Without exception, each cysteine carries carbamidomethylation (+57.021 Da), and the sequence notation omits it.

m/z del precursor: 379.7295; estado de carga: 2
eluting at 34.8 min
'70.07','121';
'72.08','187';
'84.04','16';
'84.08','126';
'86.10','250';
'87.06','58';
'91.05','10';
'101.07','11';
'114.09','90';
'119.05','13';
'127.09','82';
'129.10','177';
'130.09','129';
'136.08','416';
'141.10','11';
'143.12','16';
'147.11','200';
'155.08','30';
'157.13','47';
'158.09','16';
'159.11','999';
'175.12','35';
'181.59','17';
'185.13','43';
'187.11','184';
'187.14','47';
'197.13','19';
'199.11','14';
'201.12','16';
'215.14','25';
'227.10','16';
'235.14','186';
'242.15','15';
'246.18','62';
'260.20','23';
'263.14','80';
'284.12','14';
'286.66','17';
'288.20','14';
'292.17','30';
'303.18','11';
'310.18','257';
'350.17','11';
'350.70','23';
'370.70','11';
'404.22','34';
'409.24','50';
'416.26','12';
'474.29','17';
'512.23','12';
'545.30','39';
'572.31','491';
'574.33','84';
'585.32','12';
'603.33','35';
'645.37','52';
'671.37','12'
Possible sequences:
- IAGITGAR - 80%
Measured neutral mass: 757.444 Da
Labelled peaks: 86.10 L/I immonium | 157.13 a2 | 158.09 y1-NH3 | 175.12 y1 | 185.13 b2 | 242.15 b3 | 303.18 y3 | 404.22 y4 | 574.33 y6 | 645.37 y7

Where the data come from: In terms of species, the sample is from Homo sapiens. The sample: material: sural nerve tissue, fresh frozen; extract: RIPA buffer then 8 M urea, Bullet Blender; dose: 4700 µg tissue. Proteolysis was carried out with trypsin. MS2 spectra: HCD, acquired on Orbitrap Eclipse.